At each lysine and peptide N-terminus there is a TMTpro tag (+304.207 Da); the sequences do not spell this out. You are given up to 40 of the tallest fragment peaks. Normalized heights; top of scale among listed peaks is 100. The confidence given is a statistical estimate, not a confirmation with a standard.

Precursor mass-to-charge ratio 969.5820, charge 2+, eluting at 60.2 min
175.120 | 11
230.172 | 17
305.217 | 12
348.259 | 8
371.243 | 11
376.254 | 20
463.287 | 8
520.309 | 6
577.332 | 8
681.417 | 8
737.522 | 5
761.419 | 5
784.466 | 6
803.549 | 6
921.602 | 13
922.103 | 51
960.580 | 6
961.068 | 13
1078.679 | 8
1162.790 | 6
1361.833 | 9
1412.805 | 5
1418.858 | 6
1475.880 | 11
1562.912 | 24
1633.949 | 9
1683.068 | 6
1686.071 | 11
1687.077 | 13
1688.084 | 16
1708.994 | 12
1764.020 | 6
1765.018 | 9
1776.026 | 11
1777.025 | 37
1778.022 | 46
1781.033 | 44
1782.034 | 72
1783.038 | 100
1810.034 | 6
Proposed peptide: ASGGPSVFQKPVR
Confidence: very high
Not ruled out: n/a
Precursor mass error: +7.8 ppm
Intensity explained: 27%
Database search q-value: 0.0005
Protein match: Serine/threonine-protein kinase BRSK1 (Brsk1, Q5RJI5)
Precursor neutral mass: 1937.149 Da
Fragment annotation: 1562.912 (y12), 376.254 (b1), 961.068 (prec-17^2), 305.217 (whole tag), 371.243 (y3), 175.120 (y1), 1475.880 (y11), 1361.833 (y9), 1078.679 (y6), 348.259 (a1), 577.332 (b4), 681.417 (y9^2), 463.287 (b2), 960.580 (prec-18^2), 784.466 (b10^2), 1418.858 (y10), 803.549 (y4), 520.309 (b3), 761.419 (b6)

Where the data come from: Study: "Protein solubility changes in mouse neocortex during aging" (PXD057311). organism=Mus musculus. The digest was prepared with trypsin. The measurements used Orbitrap Exploris 480 as the mass spectrometer and HCD for fragmentation.